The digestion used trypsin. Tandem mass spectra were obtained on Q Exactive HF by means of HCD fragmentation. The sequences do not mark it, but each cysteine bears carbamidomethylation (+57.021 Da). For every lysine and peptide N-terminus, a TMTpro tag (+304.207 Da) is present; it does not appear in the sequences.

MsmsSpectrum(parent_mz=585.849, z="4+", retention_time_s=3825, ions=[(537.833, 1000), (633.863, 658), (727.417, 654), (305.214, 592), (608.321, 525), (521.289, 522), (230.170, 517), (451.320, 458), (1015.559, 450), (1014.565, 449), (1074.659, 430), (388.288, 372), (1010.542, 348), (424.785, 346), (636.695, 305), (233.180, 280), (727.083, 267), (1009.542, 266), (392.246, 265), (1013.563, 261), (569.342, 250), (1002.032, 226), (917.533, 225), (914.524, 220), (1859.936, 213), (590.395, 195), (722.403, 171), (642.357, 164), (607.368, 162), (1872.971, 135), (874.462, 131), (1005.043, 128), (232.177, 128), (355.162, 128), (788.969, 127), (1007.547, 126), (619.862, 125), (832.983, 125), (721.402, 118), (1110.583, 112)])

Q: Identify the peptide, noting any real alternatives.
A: SESPKEPEQLRK - very high, 99%

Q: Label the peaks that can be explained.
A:
305.214  intact tag
355.162  PEQ internal
392.246  b1
424.785  y4 2+
451.320  y1
521.289  b2
537.833  y6 2+
569.342  b5 2+
590.395  y2-NH3
607.368  y10 3+
608.321  b3
633.863  b6 2+
1013.563  PKEPEQ internal
1074.659  y6

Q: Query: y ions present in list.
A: y1, y4, y6 and y10.

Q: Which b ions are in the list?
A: b1, b2, b3, b5 and b6.